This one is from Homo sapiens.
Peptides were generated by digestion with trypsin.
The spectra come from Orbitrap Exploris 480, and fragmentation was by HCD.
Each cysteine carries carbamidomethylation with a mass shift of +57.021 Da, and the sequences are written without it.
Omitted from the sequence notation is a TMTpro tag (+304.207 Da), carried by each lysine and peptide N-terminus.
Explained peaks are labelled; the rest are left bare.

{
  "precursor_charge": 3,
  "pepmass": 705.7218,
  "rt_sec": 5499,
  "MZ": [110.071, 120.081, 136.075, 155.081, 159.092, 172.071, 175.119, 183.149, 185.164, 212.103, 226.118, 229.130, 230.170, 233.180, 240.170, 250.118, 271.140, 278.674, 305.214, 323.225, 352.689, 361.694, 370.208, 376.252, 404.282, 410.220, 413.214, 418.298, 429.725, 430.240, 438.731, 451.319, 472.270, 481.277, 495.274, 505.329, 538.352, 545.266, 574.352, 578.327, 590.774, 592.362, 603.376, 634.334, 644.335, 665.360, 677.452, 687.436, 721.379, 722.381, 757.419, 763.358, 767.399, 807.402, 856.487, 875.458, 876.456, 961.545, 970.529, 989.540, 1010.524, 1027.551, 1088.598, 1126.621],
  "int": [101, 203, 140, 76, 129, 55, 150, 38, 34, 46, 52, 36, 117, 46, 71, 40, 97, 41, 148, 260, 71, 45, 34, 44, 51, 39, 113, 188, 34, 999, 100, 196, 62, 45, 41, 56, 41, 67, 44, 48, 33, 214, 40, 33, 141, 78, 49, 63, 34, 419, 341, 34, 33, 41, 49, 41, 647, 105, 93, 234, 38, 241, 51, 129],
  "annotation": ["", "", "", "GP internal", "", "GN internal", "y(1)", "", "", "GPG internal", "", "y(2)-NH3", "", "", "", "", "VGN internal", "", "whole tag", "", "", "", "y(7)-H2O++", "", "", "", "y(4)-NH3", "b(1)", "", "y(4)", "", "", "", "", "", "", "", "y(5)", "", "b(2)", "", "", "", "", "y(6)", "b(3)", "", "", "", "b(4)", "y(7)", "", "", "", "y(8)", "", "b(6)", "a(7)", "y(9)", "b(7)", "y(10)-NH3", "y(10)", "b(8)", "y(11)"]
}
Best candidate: LCSGPGIVGNVLVDPSAR (confidence 99%)
PTMs: only the fixed ones
Chemical formula: C85[13C]7H156N24[15N]2O28S
Precursor error: -2.0 ppm
Backbone bonds with an ion: 14 of 17
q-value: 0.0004
Measured neutral mass: 2114.144 Da